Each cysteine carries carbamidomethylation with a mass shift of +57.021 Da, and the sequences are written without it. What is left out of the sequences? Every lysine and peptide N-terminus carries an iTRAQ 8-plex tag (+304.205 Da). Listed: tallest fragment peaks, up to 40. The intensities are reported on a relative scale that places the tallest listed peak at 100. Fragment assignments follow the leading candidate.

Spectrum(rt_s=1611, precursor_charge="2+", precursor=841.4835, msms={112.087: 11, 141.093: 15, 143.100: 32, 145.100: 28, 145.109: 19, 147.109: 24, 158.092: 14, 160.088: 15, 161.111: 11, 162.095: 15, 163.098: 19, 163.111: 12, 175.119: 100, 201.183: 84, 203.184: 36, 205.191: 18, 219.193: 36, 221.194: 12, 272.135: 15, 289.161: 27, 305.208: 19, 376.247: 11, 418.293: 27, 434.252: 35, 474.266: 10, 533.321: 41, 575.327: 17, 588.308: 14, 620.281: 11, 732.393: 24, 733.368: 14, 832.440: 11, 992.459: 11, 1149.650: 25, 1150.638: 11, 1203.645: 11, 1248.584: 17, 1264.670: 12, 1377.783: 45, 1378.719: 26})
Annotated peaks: 175.119 y(1), 474.266 y(4), 588.308 y(5), 1149.650 y(7), 575.327 y(7)^2, 1264.670 y(8), 418.293 b(1), 533.321 b(2), 158.092 y(1)-NH3, 272.135 y(2)-H2O, 112.087 Imm-R-NH3, 305.208 whole tag
Best match: LDKENAIDR (50%); or LDKENALDR (50%)
Measured neutral mass: 1680.952 Da

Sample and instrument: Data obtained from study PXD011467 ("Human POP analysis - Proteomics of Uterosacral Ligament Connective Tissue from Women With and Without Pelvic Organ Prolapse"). Organism(s): Homo sapiens. Sample details: material: uterosacral ligament connective tissue. Digest: trypsin. The instrument in this experiment was Q Exactive.